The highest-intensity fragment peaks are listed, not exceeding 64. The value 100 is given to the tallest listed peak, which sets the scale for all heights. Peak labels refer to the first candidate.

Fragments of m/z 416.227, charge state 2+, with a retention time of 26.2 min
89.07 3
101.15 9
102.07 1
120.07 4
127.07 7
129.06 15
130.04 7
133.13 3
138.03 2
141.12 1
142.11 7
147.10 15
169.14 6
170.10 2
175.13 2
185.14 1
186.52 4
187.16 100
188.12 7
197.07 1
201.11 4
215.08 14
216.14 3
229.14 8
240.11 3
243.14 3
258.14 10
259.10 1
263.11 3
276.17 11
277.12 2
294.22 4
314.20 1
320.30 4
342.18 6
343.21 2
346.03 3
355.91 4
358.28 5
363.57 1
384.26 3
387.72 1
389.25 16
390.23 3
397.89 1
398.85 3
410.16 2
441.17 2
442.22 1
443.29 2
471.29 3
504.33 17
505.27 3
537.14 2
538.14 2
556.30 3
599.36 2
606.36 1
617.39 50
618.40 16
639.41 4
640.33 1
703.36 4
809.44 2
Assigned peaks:
- 187.16: a2+
- 617.39: y5+
- 504.33: y4+
- 618.40: y5+ isotope
- 389.25: y3+
- 129.06: y1-H2O+
- 147.10: y1+
- 215.08: b2+
- 276.17: y2+
- 258.14: y2-H2O+
- 505.27: y4+ isotope
- 390.23: y3+ isotope
- 556.30: b5+
- 443.29: b4+
- 599.36: y5-H2O+
First choice: DVLDLEK
Estimated confidence: very strong, 99%
Runners-up: n/a
Elemental formula: C36H62N8O14
Monoisotopic mass: 830.4385 Da
Matched intensity: 64%
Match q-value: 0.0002
Organism: Ruminiclostridium cellulolyticum
Order taken from the database: D1-V2

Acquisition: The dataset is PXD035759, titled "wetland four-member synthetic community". Proteolytic enzyme: trypsin. The fragmentation method was HCD, and the measurements were made on LTQ Orbitrap Elite. Fragment tolerance: 0.5 m/z.